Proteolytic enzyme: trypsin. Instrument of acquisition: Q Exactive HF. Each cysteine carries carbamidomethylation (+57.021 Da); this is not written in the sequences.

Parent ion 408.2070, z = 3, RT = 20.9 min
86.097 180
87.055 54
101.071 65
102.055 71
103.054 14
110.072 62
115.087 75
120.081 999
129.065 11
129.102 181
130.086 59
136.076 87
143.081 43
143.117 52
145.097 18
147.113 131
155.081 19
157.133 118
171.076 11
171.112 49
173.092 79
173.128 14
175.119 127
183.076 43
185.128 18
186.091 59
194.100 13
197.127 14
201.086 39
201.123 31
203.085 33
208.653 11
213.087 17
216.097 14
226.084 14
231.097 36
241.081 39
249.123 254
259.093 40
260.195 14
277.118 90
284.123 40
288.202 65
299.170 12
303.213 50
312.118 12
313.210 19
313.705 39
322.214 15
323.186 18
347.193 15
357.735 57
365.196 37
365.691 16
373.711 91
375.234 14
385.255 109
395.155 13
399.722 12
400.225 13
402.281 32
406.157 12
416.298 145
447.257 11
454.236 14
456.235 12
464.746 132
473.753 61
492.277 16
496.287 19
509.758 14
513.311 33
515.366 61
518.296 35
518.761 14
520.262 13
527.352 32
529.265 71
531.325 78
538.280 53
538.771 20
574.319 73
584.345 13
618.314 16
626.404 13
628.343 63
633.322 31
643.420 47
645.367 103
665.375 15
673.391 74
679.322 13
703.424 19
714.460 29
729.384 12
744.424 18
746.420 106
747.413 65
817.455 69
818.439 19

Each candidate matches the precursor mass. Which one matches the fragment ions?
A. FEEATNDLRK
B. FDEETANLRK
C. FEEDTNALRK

A, peptide FEEATNDLRK. The matched b and y ions number 14 for A, 5 for B and 9 for C.

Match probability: 99%
Marked peaks: imm(F) 120.081, a2 249.123, y1-H2O 129.102, imm(L/I) 86.097, y3 416.298, y8-H2O^2+ 464.746, y1 147.113, y6 746.420, y5 645.367, y6^2+ 373.711, b2 277.118, int(AT) 173.092, y4 531.325, y9-H2O^2+ 529.265, imm(E) 102.055, y7 817.455, y5-NH3 628.343, y8^2+ 473.753, y1-NH3 130.086, imm(N) 87.055, y9^2+ 538.280, y2 303.213, int(EA-H2O) 183.076, int(EE) 259.093, int(EE-H2O) 241.081, int(EA) 201.086, y6-NH3^2+ 365.196, int(EE-CO) 231.097, y4-H2O 513.311, int(AT-H2O) 155.081, y5^2+ 323.186, int(AT-CO) 145.097, int(TN) 216.097, y7-H2O^2+ 400.225, b3 406.157, y6-NH3 729.384, y3^2+ 208.653
Likely interfering peptide: KYLSPDASNVK, charge 3, m/z 407.89; its peaks: y4 447.257, b4 492.277, y5 518.296, y6 633.322